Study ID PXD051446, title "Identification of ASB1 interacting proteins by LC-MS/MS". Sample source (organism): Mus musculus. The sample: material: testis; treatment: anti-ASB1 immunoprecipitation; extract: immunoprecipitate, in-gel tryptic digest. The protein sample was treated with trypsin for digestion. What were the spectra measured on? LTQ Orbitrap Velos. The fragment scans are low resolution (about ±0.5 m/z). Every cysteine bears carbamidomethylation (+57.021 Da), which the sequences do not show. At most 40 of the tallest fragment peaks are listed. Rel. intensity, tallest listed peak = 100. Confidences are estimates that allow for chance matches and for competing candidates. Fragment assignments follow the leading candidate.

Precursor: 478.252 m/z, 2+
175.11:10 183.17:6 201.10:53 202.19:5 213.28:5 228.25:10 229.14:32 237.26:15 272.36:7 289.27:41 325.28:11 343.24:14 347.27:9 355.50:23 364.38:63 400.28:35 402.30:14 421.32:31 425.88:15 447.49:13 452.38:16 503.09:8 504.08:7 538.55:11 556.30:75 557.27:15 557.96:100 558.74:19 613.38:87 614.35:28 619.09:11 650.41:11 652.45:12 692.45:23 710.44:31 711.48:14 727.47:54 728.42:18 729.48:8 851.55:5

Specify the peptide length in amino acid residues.
9 residues.

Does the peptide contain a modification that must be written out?
No, there is none to report.

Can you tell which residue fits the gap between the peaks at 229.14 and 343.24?
The distance between the peaks is 114.10, which fits the residue mass of asparagine (N), 114.04.

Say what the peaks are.
mz,ion
175.11,y1 +R
289.27,y2 +N
402.30,y3 +L
556.30,y5 +PG
613.38,y6 +G
727.47,y7 +N
364.38,y7++
229.14,b2 +DL
343.24,b3 +N
400.28,b4 +G
272.36,y2-NH3
710.44,y7-NH3
325.28,b3-H2O
650.41,b7-NH3
201.10,a2
557.27,y5 M+1
614.35,y6 M+1
711.48,y7-NH3 M+1
728.42,y7 M+1

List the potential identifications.
  DLNGPGLNR (very high, 99%)